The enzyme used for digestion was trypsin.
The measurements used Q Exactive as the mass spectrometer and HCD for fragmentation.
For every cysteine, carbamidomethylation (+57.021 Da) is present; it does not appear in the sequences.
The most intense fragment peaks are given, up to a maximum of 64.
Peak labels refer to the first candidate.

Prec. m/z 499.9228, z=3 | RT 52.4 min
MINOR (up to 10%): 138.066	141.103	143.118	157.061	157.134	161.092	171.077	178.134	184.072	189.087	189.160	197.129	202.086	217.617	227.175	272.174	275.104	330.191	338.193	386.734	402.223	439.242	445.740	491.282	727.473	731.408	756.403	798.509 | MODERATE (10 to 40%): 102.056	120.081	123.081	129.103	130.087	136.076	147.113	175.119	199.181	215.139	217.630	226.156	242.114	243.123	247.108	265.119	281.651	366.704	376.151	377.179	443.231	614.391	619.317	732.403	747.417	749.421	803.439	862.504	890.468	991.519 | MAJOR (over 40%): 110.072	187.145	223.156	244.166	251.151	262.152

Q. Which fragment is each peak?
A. 102.056 (a1), 136.076 (imm. Y), 175.119 (y1), 262.152 (y2), 265.119 (a2), 275.104 (b2-H2O), 366.704 (y5++), 376.151 (b3-H2O), 377.179 (y3), 402.223 (y6++), 445.740 (y7++), 619.317 (y4), 732.403 (y5), 803.439 (y6), 890.468 (y7), 991.519 (y8)

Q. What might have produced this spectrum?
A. EYTLTSALK[GG]DSR
Estimated probability: 0.99

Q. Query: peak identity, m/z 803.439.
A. Ion: y6. m/z: 803.439. Corresponds to the last 6 residues (ALKDSR), charge 1+.

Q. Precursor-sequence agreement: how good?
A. Using the theoretical m/z of 499.9230, one obtains an error of -0.3 ppm.

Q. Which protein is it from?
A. Nuclear protein AMMECR1 (AMMECR1, Q9Y4X0), residues 190 to 201 (not unique: other genes encoding it, 1).

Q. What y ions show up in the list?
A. y1, y2, y3, y4, y5, y6, y7 and y8.